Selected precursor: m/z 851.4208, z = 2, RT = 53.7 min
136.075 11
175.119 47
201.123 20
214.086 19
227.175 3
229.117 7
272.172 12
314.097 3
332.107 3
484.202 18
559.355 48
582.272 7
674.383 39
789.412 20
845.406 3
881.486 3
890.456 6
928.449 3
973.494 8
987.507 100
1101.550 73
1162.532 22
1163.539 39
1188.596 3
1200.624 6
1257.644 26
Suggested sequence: ESDLGVNPTDDGTIIR
Conf.: firm
Calculated monoisotopic mass: 1700.8217 Da
Precursor mass error: +3.1 ppm
Backbone bonds with an ion: 10 of 15
Neutral mass: 1700.827 Da
Residues whose order the peaks leave open: E1-D3, G12-I15
Peak labels:
y1 175.119
y5 559.355
y6 674.383
y7 789.412
y8 890.456
y9 987.507
y10 1101.550
y11 1200.624
y12 1257.644
b3 332.107
b3-H2O 314.097
b5-H2O 484.202
internal DL-CO 201.123
internal II 227.175
internal DL 229.117

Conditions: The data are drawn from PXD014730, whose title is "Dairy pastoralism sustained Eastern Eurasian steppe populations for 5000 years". Conditions of this sample: organism: Homo sapiens (ancient); material: dental calculus; extract: demineralized, SP3 protein extraction. Cleavage enzyme: trypsin. MS used: Q Exactive.